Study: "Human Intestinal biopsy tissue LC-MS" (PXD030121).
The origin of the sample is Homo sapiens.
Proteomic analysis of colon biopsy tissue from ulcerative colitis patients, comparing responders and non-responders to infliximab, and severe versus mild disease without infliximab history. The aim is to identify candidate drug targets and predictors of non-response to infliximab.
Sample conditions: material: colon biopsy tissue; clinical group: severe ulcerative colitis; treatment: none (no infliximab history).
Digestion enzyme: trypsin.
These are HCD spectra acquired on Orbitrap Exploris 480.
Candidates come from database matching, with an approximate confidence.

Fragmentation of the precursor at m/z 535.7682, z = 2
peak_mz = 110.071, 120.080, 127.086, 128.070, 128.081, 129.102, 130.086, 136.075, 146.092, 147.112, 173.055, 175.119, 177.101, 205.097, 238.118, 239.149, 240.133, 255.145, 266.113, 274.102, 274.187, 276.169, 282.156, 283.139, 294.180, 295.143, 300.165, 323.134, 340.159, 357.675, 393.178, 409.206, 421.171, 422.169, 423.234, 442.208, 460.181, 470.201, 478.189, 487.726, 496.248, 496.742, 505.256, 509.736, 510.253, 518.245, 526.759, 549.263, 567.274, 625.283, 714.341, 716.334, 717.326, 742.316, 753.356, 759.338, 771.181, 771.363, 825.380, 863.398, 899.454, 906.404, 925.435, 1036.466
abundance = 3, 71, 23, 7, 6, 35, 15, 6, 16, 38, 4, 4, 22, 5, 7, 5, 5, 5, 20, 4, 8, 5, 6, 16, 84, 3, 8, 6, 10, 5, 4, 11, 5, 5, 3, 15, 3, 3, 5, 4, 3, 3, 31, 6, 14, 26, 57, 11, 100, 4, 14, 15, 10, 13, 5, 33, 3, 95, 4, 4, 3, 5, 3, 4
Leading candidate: QK[+43.0058]GFGTDFK
Match confidence: 85%
Modifications: carbamylation on K2 | Molecular formula: C48H71N13O15 | Monoisotopic mass: 1069.5193 Da | Error: +2.4 ppm | Backbone bonds with an ion: 7 of 8 | From protein: Beta-hexosaminidase subunit beta (HEXB, P07686) | Location: 373-381 | Residues whose order the peaks leave open: Q1-K2
Ion assignments:
F immonium: 120.080
y1-H2O+: 129.102
y1-NH3+: 130.086
y1+: 147.112
int. GF-CO: 177.101
int. GF: 205.097
int. GTD: 274.102
y2-H2O+: 276.169
b2-H2O+: 282.156
b2-NH3+: 283.139
y2+: 294.180
b2+: 300.165
b3-NH3+: 340.159
y6++: 357.675
y3+: 409.206
int. FGTD: 421.171
y4+: 510.253
precursor-H2O++: 526.759
y5-H2O+: 549.263
y5+: 567.274
y6+: 714.341
y7-H2O+: 753.356
b7-H2O+: 759.338
y7+: 771.363
b8-H2O+: 906.404
y8-NH3+: 925.435